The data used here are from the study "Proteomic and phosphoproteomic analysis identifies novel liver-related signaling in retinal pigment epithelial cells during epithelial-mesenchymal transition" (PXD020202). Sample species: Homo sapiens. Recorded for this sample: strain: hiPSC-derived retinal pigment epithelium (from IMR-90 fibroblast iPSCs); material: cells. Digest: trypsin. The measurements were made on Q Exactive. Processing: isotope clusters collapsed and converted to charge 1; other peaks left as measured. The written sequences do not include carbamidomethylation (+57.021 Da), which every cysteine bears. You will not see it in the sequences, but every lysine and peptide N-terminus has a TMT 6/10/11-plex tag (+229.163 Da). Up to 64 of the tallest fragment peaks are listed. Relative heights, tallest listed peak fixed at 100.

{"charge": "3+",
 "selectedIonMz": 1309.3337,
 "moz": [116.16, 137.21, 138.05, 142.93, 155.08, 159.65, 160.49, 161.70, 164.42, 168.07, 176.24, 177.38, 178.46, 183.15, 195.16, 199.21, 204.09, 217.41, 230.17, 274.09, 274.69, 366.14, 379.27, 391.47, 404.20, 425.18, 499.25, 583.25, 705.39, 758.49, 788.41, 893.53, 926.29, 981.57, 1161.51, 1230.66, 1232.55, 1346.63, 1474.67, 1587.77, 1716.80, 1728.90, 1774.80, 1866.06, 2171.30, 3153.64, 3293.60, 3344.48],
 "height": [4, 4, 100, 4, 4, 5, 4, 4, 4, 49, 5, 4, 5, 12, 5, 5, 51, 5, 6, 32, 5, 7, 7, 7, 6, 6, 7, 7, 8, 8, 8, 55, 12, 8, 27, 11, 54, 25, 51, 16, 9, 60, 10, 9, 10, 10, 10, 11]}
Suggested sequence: LDDQSEDEALELEGPLITPGSGSIYSSPGLYSK
Est. probability: 90%
Monoisotopic mass: 3924.9774 Da
Mass error: +0.5 ppm
Backbone bonds with an ion: 9 of 32
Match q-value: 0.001
Organism: Homo sapiens
Precursor neutral mass: 3924.979 Da
Residues the ladder does not order: L1-S5, E6-E8, L10-E11, G14-T18, P19-I24, Y25-S27, P28-K33
Identified fragments:
1728.90  y15
893.53  y6
1232.55  b9
1474.67  b11
1161.51  b8
1587.77  b12
1230.66  y9
1716.80  b13
788.41  b5
499.25  internal PGSGSI
230.17  whole tag